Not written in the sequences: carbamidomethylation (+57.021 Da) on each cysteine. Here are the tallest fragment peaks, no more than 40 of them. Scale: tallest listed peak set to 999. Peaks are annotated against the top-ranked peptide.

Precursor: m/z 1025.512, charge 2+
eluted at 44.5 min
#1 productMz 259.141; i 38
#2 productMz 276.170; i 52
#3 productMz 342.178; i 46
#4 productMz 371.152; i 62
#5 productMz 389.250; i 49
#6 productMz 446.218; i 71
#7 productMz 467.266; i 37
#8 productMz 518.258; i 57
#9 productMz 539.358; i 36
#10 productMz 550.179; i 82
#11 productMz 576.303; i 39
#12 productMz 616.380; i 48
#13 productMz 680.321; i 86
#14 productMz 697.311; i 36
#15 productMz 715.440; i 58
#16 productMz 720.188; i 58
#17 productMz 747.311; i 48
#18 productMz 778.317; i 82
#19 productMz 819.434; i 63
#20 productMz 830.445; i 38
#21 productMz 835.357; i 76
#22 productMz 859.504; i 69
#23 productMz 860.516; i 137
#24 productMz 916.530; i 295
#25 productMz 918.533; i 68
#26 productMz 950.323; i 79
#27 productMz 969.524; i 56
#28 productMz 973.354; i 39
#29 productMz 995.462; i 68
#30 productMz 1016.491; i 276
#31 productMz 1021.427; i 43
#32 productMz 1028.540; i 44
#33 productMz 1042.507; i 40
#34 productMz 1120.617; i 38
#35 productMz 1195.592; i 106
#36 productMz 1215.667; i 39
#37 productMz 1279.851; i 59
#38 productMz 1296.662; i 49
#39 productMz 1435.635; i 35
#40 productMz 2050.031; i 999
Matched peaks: y(2)-NH3 at 259.141, y(2) at 276.170, y(3) at 389.250, b(5) at 518.258, y(5) at 616.380, y(6) at 715.440, b(8) at 835.357, y(8) at 859.504, y(9) at 916.530, parent-H2O++ at 1016.491, b(10) at 1021.427, y(12) at 1215.667, parent at 2050.031
First choice: TLTSDMDADAIGGSVNLITR - 0.90
Modified residues: none | Share of listed intensity explained: 57% | Organism: Flavobacterium johnsoniae | Residues the ladder does not order: T1-D5, M6-A8, D9-A10, G13-S14, N16-L17, T19-R20

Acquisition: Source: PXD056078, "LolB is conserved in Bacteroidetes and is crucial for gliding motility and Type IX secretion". The sample originates from Flavobacterium johnsoniae. Membranes pelleted by ultracentrifugation, inner membrane solubilized with N-lauroylsarcosine; FASP trypsin digestion; nanoElute2 60 min gradient, C18 25 cm column; timsTOF Pro PASEF; PEAKS label-free quantification. The digestion used trypsin. The peptides were measured on timsTOF Pro.